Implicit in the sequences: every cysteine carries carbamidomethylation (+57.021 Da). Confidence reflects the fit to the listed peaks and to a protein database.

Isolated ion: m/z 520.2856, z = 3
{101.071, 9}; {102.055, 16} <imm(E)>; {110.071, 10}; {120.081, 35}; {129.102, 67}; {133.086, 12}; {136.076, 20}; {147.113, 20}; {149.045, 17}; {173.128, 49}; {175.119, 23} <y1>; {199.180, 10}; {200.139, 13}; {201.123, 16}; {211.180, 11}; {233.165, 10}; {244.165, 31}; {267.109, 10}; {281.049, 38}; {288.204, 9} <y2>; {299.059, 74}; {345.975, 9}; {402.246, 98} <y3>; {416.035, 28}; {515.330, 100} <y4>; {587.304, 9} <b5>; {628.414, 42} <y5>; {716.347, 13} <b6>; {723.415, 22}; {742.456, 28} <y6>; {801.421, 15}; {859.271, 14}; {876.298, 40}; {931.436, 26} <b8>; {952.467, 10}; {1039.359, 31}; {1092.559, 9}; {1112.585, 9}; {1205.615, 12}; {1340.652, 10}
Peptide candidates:
#1 IKDETETNLINLR: 99%
Chemical formula: C66H115N19O24 | Monoisotopic mass: 1557.8362 Da | Precursor mass error: -0.8 ppm | Matched intensity: 36% | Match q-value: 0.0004 | Order not fixed by the main ion series: I1-T5

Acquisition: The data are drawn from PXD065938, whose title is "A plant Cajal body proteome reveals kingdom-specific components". Organism of origin: Nicotiana benthamiana. Enzymatic digestion was performed using trypsin. Peaks come from MaxQuant's processed lists, in which most multiply charged fragments are given as 1+.